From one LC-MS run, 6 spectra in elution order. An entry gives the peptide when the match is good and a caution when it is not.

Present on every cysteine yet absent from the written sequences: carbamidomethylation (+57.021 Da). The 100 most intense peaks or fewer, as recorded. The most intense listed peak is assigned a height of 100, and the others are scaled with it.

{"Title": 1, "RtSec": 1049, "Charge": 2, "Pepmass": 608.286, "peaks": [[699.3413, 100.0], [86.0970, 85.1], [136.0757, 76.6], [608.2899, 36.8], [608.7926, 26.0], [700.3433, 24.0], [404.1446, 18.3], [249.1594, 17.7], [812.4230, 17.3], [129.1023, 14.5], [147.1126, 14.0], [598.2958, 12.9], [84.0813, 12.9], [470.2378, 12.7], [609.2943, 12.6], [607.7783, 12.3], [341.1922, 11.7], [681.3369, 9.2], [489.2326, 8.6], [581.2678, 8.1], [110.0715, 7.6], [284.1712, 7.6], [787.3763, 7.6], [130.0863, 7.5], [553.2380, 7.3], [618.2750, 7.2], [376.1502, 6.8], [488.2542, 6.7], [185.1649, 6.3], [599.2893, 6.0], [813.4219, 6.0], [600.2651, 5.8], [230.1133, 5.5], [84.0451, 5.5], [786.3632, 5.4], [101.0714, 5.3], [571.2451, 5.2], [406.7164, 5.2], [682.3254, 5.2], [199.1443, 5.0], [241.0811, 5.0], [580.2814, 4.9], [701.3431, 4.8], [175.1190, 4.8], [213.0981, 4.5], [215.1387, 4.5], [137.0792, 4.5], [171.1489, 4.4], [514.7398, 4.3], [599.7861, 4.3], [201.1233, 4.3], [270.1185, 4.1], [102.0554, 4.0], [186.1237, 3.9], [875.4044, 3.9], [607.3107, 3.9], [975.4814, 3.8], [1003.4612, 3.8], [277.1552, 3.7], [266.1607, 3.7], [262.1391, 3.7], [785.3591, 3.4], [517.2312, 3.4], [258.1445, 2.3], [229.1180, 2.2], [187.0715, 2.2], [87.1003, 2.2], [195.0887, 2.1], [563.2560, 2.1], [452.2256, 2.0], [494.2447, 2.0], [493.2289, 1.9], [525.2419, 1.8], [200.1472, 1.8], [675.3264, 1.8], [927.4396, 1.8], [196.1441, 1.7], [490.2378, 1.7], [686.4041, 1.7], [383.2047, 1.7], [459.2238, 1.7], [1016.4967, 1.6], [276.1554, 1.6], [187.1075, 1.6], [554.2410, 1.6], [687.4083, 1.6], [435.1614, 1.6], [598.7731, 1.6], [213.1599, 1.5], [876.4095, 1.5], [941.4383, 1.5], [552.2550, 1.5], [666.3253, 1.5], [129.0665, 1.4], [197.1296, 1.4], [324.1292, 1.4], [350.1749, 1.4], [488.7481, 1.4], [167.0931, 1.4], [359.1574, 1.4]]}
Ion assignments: 147.11 is y1, 284.17 is y2, 341.19 is y3, 470.24 is y4, 598.30 is y5, 699.34 is y6, 350.17 is y6++, 812.42 is y7, 406.72 is y7++, 975.48 is y8, 488.25 is y8++, 241.08 is b2, 404.14 is b3, 517.23 is b4, 618.28 is b5, 129.10 is y1-H2O, 130.09 is y1-NH3, 266.16 is y2-H2O, 452.23 is y4-H2O, 580.28 is y5-H2O, 581.27 is y5-NH3, 681.34 is y6-H2O, 600.27 is b5-H2O, 84.05 is a1, 376.15 is a3, 489.23 is a4, 167.09 is internal GH-CO, 187.07 is internal EG, 195.09 is internal GH, 197.13 is internal IT-H2O, 215.14 is internal IT, 230.11 is internal TQ, 249.16 is internal YI-CO, 277.16 is internal YI, 324.13 is internal EGH, 359.16 is internal TQE, 84.08 is imm K-NH3, 86.10 is imm L/I, 101.07 is imm Q, 102.06 is imm E, 110.07 is imm H, 136.08 is imm Y, 87.10 is imm L/I isotope, 137.08 is imm Y isotope, 490.24 is a4 isotope, 700.34 is y6 isotope, 701.34 is y6 2nd isotope, 813.42 is y7 isotope
Ranked matches:
* [Gln->pyro-Glu]-QEYITQEGHK (99%)
Elemental formula: C53H78N14O19 | Precursor neutral mass: 1214.557 Da

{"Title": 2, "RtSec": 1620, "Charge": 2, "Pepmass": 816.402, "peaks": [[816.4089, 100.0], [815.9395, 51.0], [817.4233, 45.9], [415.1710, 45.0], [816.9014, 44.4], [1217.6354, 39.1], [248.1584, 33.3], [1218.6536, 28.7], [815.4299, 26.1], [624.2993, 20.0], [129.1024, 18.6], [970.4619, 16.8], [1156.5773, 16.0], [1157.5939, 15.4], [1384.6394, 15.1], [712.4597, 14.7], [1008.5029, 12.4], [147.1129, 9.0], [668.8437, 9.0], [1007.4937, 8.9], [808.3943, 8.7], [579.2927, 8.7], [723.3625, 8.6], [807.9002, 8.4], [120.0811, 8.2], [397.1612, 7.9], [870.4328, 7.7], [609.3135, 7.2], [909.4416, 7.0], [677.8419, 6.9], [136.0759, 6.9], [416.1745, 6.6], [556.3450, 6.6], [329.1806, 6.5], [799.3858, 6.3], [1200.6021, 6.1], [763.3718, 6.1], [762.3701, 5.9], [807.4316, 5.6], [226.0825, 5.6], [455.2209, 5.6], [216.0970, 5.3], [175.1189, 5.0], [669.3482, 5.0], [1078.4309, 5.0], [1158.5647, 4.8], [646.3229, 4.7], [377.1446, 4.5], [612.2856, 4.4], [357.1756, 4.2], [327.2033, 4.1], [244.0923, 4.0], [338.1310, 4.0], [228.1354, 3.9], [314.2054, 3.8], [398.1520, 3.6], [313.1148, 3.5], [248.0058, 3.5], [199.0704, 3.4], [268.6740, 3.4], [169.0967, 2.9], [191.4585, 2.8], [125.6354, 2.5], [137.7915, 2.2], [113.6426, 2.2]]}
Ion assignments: 147.11 is y1, 248.16 is y2, 624.30 is y5, 723.36 is y6, 870.43 is y7, 1007.49 is y8, 1217.64 is y10, 609.31 is y10++, 677.84 is y11++, 415.17 is b3, 762.37 is b6, 909.44 is b7, 455.22 is b7++, 1008.50 is b8, 1384.64 is b11, 129.10 is y1-H2O, 1200.60 is y10-NH3, 668.84 is y11-H2O++, 397.16 is b3-H2O, 398.15 is b3-NH3, 807.90 is precursor-NH3++, 377.14 is internal FND, 120.08 is imm F, 136.08 is imm Y, 416.17 is b3 isotope, 669.35 is y11-H2O++ isotope
Ranked matches:
* YNHPLHFVFNDTK (99%)
Elemental formula: C77H106N20O20 | Precursor neutral mass: 1630.789 Da

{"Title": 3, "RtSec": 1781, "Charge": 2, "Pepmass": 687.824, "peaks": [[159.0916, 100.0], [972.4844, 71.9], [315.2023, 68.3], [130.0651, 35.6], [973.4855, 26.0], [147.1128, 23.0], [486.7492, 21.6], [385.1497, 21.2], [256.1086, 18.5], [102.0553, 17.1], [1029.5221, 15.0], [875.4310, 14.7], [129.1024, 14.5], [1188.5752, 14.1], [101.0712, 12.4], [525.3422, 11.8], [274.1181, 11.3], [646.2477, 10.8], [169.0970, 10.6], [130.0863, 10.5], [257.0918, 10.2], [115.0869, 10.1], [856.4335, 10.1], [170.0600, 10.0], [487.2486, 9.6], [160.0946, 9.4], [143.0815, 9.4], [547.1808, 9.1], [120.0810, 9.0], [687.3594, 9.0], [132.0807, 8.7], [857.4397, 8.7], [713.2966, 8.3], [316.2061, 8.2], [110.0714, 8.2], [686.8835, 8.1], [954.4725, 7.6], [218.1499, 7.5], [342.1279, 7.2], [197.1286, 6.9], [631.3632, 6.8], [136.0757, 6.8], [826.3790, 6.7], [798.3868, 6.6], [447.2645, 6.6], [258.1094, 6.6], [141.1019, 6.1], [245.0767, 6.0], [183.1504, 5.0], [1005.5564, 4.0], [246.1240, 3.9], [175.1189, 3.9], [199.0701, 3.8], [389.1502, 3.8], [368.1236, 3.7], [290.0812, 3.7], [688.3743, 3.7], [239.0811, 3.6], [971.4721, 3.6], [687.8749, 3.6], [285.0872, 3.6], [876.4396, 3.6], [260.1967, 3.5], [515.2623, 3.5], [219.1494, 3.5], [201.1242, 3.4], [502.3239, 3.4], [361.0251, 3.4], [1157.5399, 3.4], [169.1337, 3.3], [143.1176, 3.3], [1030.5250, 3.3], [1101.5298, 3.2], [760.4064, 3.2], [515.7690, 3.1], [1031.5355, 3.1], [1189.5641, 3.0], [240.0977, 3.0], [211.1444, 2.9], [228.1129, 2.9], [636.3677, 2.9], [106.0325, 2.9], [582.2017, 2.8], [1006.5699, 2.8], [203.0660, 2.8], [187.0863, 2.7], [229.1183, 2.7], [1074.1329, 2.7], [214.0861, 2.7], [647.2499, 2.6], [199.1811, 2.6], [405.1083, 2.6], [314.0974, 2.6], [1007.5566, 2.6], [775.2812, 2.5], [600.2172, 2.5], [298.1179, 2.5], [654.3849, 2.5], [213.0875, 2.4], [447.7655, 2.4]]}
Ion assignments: 147.11 is y1, 260.20 is y2, 502.32 is y4, 631.36 is y5, 760.41 is y6, 875.43 is y7, 972.48 is y8, 486.75 is y8++, 1101.53 is y9, 1188.58 is y10, 274.12 is b2, 129.10 is y1-H2O, 130.09 is y1-NH3, 954.47 is y8-H2O, 256.11 is b2-H2O, 385.15 is b3-H2O, 246.12 is a2, 213.09 is internal PN[Deamidated], 245.08 is internal N[Deamidated]E, 342.13 is internal EPN[Deamidated], 600.22 is internal PN[Deamidated]EEE, 713.30 is internal PN[Deamidated]EEEL, 102.06 is imm E, 159.09 is imm W, 160.09 is imm W isotope, 487.25 is y8++ isotope, 876.44 is y7 isotope, 973.49 is y8 isotope
Ranked matches:
* WSEPN[Deamidated]EEELIK (99%)
Elemental formula: C61H91N13O23 | Precursor neutral mass: 1373.633 Da

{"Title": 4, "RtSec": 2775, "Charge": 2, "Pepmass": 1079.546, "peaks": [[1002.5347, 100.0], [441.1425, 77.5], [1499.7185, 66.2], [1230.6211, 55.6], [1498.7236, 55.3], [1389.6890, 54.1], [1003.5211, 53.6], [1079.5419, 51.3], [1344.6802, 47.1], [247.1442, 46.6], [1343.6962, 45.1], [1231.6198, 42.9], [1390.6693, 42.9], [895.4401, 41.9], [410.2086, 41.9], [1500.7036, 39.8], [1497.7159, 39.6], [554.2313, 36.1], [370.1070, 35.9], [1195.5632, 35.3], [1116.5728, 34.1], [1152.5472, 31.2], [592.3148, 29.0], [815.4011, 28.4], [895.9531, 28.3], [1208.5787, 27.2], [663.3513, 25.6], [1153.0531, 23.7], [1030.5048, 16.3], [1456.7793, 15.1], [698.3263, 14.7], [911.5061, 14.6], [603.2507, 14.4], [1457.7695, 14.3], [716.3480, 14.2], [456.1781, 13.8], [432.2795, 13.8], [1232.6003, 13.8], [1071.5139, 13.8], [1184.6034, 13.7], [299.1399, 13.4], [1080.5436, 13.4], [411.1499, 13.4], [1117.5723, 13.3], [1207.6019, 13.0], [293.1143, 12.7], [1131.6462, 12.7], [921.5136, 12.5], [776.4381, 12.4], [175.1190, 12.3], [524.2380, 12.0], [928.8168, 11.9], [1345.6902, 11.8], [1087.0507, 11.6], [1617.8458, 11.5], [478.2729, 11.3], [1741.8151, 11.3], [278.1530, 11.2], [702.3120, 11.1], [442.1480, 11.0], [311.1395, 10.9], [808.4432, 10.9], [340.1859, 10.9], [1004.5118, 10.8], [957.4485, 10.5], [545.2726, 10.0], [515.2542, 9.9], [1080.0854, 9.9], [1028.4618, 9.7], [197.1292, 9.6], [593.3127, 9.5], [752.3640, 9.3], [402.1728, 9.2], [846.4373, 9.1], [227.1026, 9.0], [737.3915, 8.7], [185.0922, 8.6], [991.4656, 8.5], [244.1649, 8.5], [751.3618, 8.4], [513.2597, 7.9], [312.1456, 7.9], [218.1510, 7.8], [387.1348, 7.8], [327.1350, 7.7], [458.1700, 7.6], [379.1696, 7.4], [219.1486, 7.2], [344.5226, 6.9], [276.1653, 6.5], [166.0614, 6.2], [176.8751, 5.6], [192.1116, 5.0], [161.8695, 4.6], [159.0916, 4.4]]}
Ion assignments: 218.15 is y2, 432.28 is y4, 592.31 is y5, 663.35 is y6, 776.44 is y7, 1002.53 is y9, 1116.57 is y10, 1230.62 is y11, 1343.70 is y12, 1456.78 is y13, 247.14 is b2, 410.21 is b3, 702.31 is b5, 815.40 is b6, 219.15 is a2, 340.19 is internal PEL, 456.18 is internal YYE, 603.25 is internal FYYE, 593.31 is y5 isotope, 1117.57 is y10 isotope, 1231.62 is y11 isotope
Ranked matches:
* VFYYEILNNPELACTLAK (99%)
Elemental formula: C100H152N22O29S | Precursor neutral mass: 2157.077 Da

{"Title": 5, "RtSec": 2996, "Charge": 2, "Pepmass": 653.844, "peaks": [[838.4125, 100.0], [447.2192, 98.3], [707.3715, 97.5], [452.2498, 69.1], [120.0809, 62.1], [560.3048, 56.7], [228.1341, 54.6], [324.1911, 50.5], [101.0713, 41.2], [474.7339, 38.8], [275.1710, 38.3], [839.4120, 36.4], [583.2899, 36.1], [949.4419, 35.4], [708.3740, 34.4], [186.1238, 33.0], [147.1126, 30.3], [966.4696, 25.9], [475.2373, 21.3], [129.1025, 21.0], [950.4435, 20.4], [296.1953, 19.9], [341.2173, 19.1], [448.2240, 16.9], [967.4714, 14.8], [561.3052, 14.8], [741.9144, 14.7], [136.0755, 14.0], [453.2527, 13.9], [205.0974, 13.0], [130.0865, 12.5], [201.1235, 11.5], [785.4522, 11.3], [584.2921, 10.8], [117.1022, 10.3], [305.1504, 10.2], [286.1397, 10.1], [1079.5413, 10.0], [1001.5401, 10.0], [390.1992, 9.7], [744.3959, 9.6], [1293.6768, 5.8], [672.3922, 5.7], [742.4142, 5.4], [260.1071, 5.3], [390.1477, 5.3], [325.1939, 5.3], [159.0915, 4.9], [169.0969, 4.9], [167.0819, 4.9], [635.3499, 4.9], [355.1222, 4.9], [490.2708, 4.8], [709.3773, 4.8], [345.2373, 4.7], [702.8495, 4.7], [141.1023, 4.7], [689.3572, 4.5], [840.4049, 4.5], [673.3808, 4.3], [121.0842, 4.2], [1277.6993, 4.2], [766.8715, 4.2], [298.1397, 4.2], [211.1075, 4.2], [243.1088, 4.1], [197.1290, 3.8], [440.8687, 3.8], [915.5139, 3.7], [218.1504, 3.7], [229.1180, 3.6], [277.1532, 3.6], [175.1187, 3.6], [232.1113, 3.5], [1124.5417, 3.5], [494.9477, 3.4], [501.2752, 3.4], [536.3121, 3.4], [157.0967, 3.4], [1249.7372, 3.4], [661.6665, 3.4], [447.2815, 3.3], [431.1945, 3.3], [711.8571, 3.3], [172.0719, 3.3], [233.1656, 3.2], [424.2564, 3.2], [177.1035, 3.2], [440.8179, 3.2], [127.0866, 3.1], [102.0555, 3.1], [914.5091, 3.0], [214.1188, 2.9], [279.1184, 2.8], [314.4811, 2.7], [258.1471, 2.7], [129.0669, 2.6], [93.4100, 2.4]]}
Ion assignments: 147.11 is y1, 218.15 is y2, 275.17 is y3, 390.20 is y4, 447.22 is y5, 560.30 is y6, 707.37 is y7, 838.41 is y8, 966.47 is y9, 228.13 is b2, 341.22 is b3, 129.10 is y1-H2O, 130.09 is y1-NH3, 201.12 is y2-NH3, 258.15 is y3-NH3, 689.36 is y7-H2O, 949.44 is y9-NH3, 474.73 is y9-H2O++, 211.11 is b2-NH3, 324.19 is b3-NH3, 452.25 is b4-NH3, 583.29 is b5-NH3, 101.07 is a1, 129.07 is internal GA, 232.11 is internal QM-CO, 260.11 is internal QM, 279.12 is internal MF, 286.14 is internal IGD, 120.08 is imm F, 121.08 is imm F isotope, 325.19 is b3-NH3 isotope, 448.22 is y5 isotope, 453.25 is b4-NH3 isotope, 475.24 is y9-H2O++ isotope, 561.31 is y6 isotope, 584.29 is b5-NH3 isotope, 708.37 is y7 isotope, 709.38 is y7 2nd isotope, 839.41 is y8 isotope, 950.44 is y9-NH3 isotope, 967.47 is y9 isotope
Ranked matches:
* QVLQMFIGDGAK (60%)
* QLVQMFIGDGAK (15%)
Precursor neutral mass: 1305.673 Da

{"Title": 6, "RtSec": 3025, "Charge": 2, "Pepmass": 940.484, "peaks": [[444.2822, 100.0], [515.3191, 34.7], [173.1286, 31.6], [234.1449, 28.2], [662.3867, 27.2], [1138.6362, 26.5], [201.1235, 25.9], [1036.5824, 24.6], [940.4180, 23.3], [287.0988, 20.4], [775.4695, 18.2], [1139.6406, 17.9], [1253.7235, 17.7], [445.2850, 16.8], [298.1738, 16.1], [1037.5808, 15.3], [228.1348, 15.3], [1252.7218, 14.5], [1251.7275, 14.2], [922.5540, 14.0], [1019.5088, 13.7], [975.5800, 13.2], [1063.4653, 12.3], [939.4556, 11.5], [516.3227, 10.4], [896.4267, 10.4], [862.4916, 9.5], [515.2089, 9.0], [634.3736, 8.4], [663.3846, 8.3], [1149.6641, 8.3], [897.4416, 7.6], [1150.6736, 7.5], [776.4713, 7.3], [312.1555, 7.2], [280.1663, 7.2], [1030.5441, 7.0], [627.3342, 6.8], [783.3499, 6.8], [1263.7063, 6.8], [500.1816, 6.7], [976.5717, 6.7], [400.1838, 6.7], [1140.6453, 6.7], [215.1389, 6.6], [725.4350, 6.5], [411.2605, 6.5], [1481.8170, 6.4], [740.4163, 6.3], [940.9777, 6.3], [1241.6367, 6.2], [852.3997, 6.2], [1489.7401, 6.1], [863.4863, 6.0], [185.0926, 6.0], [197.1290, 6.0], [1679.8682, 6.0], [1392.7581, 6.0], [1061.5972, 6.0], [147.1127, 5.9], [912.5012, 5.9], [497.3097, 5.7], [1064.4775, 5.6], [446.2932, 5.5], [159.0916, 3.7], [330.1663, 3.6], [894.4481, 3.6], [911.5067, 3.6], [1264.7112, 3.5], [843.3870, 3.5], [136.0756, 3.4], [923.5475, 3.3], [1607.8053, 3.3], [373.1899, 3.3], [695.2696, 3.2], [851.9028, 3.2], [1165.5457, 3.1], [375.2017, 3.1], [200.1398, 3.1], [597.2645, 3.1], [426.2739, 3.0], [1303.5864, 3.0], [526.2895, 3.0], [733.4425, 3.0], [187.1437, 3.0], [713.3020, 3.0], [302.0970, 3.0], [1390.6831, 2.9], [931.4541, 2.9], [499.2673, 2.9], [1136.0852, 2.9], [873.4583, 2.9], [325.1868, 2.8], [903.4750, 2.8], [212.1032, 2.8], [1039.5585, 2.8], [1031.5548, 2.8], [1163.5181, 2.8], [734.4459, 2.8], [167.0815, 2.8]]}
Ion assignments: 147.11 is y1, 234.14 is y2, 444.28 is y4, 515.32 is y5, 662.39 is y6, 775.47 is y7, 1036.58 is y9, 1149.66 is y10, 1263.71 is y11, 1607.81 is y14, 201.12 is b2, 843.39 is b8, 426.27 is y4-H2O, 497.31 is y5-H2O, 173.13 is a2, 200.14 is internal NL-CO, 228.13 is internal NL, 280.17 is internal PLS-H2O, 298.17 is internal PLS, 302.10 is internal ADD, 375.20 is internal LNF, 445.29 is y4 isotope, 516.32 is y5 isotope, 663.38 is y6 isotope, 776.47 is y7 isotope, 1037.58 is y9 isotope, 1150.67 is y10 isotope, 1264.71 is y11 isotope
Ranked matches:
* SLADDNNLNFLFAPLSK selected as M+1 (90%)
Elemental formula: C85H131N21O27 | Precursor neutral mass: 1878.953 Da (M+1 peak)

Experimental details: Sample source (organism): Homo sapiens. The sample: run type: fraction series; strain: Hep3B; material: cells; health: hepatocellular carcinoma; method: Q Exactive, data-dependent LC-MS/MS; fraction: fraction 15. Fragmentation | HCD.